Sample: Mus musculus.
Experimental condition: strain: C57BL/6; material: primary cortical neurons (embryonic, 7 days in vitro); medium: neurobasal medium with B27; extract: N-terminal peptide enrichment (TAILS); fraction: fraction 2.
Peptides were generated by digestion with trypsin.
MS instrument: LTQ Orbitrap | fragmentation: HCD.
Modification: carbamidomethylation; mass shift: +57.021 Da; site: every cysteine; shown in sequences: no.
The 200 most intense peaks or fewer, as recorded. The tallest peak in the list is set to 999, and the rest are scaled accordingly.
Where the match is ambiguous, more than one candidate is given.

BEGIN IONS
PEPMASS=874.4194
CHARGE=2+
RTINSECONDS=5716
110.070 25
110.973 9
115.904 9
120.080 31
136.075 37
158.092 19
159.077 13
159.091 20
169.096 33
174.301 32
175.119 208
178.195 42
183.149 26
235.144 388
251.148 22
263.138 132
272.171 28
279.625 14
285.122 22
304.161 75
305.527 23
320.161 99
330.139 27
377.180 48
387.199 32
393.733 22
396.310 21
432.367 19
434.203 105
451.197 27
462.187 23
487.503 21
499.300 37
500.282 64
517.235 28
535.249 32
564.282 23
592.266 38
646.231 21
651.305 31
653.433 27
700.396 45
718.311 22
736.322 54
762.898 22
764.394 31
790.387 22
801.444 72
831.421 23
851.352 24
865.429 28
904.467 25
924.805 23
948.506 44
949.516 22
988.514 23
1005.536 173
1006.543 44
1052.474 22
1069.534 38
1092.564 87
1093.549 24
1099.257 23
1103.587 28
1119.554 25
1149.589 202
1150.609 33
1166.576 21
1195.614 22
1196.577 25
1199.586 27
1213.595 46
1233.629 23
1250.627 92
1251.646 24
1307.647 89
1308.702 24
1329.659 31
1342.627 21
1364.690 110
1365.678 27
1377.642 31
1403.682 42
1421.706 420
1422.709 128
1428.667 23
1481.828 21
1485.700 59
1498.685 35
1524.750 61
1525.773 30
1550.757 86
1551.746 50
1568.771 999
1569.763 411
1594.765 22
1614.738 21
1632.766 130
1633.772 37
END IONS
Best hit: (me2)-SFGGGTGSGFTSLLM(ox)ER
Conf.: 90%
Alternative assignments: -
Elemental formula: C75H118N20O26S | Error: -0.3 ppm | Matched intensity: 69% | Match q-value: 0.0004 | Order taken from the database: F10-T11, S12-L13
Labelled peaks:
imm(F): 120.080
y(1)-NH3: 158.092
y(1): 175.119
a(2): 235.144
b(2): 263.138
y(2): 304.161
b(3): 320.161
b(4): 377.180
y(3)-CH4SO: 387.199
b(5): 434.203
y(3): 451.197
y(4)-CH4SO: 500.282
b(6)-H2O: 517.235
b(6): 535.249
y(4): 564.282
b(7): 592.266
y(6)-CH4SO: 700.396
b(9)-H2O: 718.311
b(9): 736.322
y(6): 764.394
y(7)-CH4SO: 801.444
y(9)-CH4SO: 1005.536
y(9)-CH4SO iso1: 1006.543
y(9): 1069.534
y(10)-CH4SO: 1092.564
y(11)-CH4SO: 1149.589
y(11): 1213.595
y(15)-CH4SO: 1421.706
y(15)-CH4SO iso1: 1422.709
y(14): 1428.667
y(15): 1485.700
y(16)-CH4SO: 1568.771
y(16)-CH4SO iso1: 1569.763
y(16)-H2O: 1614.738
y(16): 1632.766
y(16) iso1: 1633.772